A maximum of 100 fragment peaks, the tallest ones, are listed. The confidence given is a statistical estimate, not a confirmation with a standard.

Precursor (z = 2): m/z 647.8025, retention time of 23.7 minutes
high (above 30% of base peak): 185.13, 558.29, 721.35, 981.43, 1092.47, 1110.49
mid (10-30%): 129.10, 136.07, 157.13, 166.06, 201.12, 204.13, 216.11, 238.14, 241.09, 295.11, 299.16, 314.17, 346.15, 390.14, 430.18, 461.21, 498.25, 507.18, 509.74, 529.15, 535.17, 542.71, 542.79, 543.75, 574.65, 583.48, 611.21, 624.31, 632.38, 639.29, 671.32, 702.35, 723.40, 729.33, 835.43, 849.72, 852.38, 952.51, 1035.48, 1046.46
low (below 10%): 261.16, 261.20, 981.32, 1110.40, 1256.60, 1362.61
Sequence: ALEEMYPQGEK (high)
Calculated mass: 1293.5911 Da
Precursor error: -0.5 ppm
Matched intensity: 52%
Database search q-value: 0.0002
Observed mass: 1293.590 Da
Stretches of unproven order: A1-L2, P7-K11
Peaks accounted for:
129.10 → y1-H2O
157.13 → a2
185.13 → b2
295.11 → MY internal
314.17 → b3
558.29 → y5
639.29 → precursor-NH3^2+
721.35 → y6
852.38 → y7
981.43 → y8
1092.47 → y9-H2O
1110.49 → y9

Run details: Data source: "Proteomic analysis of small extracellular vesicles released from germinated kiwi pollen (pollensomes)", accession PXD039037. Taxonomy: Actinidia chinensis. Sample details: material: extracellular vesicles from pollen; treatment: germinated pollen; medium: germination medium (10% sucrose, boric acid, calcium nitrate). The enzyme used for digestion was trypsin. Spectra from TripleTOF 6600.